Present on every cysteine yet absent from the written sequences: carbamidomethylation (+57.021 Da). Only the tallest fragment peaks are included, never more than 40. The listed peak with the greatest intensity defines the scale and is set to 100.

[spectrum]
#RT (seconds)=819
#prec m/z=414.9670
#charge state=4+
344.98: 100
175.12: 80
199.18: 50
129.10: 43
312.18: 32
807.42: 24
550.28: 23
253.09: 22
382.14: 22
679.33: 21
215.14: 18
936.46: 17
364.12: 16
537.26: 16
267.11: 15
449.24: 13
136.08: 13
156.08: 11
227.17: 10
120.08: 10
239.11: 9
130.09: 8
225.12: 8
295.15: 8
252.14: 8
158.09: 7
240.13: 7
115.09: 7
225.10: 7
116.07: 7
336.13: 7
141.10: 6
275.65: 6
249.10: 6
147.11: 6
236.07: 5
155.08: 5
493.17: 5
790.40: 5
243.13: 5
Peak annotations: 175.12 -> y1 | 312.18 -> y2 | 449.24 -> y3 | 225.12 -> y3^2 | 550.28 -> y4 | 275.65 -> y4^2 | 679.33 -> y5 | 807.42 -> y6 | 936.46 -> y7 | 537.26 -> y8^2 | 227.17 -> b2 | 158.09 -> y1-NH3 | 295.15 -> y2-NH3 | 790.40 -> y6-NH3 | 199.18 -> a2 | 215.14 -> int(LE-CO) | 225.10 -> int(DH-CO) | 239.11 -> int(TH) | 243.13 -> int(LE) | 249.10 -> int(HE-H2O) | 253.09 -> int(DH) | 267.11 -> int(HE) | 364.12 -> int(EDH-H2O) | 382.14 -> int(EDH)
Best match: ILLEDHEKETHHR
P(correct): 99%
PTMs: none
Monoisotopic mass: 1655.8380 Da
Share of listed intensity explained: 64%
Bonds covered: 9 of 12
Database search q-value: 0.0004
Observed mass: 1655.839 Da
Residues whose order the peaks leave open: L3-D5

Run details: Proteins were digested with trypsin. Spectra were acquired by HCD fragmentation.